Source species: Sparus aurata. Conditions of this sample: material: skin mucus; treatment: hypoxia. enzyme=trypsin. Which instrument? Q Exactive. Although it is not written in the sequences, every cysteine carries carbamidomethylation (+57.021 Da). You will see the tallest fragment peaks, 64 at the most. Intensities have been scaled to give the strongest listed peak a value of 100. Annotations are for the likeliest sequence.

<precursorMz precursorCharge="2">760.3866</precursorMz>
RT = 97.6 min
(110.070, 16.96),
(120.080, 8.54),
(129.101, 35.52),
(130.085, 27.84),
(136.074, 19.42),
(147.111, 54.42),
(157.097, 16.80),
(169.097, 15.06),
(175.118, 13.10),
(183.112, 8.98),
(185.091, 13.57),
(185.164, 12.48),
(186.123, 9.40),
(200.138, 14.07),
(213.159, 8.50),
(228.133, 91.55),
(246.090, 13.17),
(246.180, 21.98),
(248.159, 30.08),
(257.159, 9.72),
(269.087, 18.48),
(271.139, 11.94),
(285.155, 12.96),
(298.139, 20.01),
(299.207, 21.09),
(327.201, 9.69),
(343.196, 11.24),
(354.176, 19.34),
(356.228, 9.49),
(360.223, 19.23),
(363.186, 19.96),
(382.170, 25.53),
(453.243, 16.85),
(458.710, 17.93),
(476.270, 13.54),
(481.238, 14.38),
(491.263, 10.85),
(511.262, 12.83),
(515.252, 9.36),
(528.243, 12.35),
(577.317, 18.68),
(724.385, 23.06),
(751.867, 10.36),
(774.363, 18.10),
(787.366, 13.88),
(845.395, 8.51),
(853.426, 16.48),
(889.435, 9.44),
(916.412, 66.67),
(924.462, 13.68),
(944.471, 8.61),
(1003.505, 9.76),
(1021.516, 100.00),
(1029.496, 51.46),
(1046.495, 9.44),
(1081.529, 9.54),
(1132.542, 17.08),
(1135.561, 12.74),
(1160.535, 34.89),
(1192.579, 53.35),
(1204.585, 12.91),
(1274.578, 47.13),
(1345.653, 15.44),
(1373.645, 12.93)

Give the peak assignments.
129.101 [y1-H2O] | 130.085 [y1-NH3] | 136.074 [imm Y] | 147.111 [y1] | 183.112 [a2] | 246.180 [y2] | 343.196 [y3-NH3] | 360.223 [y3] | 458.710 [b7²⁺] | 491.263 [y4] | 515.252 [b8²⁺] | 751.867 [prec-NH3²⁺] | 787.366 [b6] | 916.412 [b7] | 1029.496 [b8] | 1132.542 [a9] | 1160.535 [b9] | 1274.578 [b10] | 1345.653 [a11] | 1373.645 [b11]

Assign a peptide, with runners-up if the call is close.
(-17.03)-QVREYQELMNVK
Reliability: fairly confident